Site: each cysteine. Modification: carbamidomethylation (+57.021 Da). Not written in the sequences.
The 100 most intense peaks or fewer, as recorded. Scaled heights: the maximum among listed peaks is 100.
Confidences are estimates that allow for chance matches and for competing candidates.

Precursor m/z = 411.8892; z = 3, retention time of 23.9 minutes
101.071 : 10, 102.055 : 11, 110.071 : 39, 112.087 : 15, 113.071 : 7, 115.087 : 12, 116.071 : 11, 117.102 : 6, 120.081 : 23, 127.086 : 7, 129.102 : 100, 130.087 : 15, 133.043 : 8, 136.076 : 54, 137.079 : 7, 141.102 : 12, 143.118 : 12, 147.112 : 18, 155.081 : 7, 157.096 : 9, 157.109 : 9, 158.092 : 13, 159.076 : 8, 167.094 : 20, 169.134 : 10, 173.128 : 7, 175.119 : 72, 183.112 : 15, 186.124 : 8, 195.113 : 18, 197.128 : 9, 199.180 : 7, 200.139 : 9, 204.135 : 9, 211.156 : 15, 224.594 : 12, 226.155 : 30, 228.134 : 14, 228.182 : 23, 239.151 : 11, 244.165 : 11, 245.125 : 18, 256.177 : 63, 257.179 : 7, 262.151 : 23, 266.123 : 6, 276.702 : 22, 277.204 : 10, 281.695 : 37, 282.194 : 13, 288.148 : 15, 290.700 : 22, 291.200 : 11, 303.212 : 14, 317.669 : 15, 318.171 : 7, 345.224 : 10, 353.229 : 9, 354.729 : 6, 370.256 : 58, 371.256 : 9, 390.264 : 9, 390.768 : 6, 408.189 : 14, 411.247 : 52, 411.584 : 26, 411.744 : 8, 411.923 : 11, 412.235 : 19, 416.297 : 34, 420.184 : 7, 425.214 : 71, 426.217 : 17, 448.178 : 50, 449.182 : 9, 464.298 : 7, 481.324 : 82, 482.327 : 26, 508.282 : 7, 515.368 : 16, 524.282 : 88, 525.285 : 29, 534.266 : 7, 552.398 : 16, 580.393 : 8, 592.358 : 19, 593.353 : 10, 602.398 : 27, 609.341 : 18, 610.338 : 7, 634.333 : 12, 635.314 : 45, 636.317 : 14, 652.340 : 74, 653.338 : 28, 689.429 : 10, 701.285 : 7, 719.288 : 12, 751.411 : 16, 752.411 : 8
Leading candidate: RMCPSSVLKR
Conf.: 0.99
Elemental formula: C50H92N18O14S2 | Calculated mass: 1232.6482 Da | Bonds covered: 8 of 9 | From protein: Amine oxidase (LOC100147151, F7CWC8) | Location: 438-447
Interpreted peaks: 175.119 y1, 303.212 y2, 416.297 y3, 515.368 y4, 602.398 y5, 689.429 y6, 288.148 b2, 448.178 b3, 224.594 b3(2+), 719.288 b6, 157.109 y1-H2O, 158.092 y1-NH3, 200.139 y3-NH3(2+), 701.285 b6-H2O, 420.184 a3, 112.087 R-NH3 immonium, 133.043 C(cam) immonium, 449.182 b3 M+1

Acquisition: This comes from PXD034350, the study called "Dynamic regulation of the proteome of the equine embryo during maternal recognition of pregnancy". Organism: Equus caballus. Proteolysis was carried out with trypsin. Precursors were fragmented using HCD; instrument: Q Exactive HF.